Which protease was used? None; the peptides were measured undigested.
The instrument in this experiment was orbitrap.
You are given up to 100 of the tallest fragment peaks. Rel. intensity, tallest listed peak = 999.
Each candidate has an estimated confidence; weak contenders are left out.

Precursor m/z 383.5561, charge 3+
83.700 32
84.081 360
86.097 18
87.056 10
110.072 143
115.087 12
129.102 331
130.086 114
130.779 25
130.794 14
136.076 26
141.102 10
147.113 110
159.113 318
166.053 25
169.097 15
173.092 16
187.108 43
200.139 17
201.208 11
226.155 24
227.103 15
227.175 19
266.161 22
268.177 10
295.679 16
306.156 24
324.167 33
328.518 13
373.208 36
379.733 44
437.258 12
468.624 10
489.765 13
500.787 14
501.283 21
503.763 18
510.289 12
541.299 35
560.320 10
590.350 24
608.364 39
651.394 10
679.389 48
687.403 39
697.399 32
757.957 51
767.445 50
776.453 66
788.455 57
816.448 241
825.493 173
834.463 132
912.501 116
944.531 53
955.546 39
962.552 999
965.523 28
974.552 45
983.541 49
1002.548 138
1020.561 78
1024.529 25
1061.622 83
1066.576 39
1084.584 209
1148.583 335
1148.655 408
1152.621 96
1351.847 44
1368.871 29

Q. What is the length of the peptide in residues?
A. 10 residues in total.

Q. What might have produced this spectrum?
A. SVHKRPAPEK
ID confidence: near certain, 99%

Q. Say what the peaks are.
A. {"962.552": "y_8", "1148.655": "prec", "84.081": "immonium K-NH3", "129.102": "y_1-H2O", "159.113": "a_2", "825.493": "y_7", "110.072": "immonium H", "1002.548": "b_9", "130.086": "y_1-NH3", "147.113": "y_1", "1061.622": "y_9", "776.453": "b_7", "679.389": "y_6-H2O", "974.552": "a_9", "187.108": "b_2", "608.364": "b_5", "687.403": "b_6-H2O", "373.208": "y_3", "541.299": "y_5", "324.167": "b_3", "697.399": "y_6", "590.350": "b_5-H2O", "306.156": "b_3-H2O", "266.161": "internal-HK", "295.679": "b_5-H2O++", "169.097": "b_2-H2O", "227.103": "internal-PE", "437.258": "b_8++"}

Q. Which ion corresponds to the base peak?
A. m/z 962.552 is y_8: the last 8 residues (HKRPAPEK), charge 1+.

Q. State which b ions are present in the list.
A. b2, b3, b5, b7, b8 and b9.

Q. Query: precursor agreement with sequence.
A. The theoretical value, m/z 383.5560, yields a relative error of +0.2 ppm.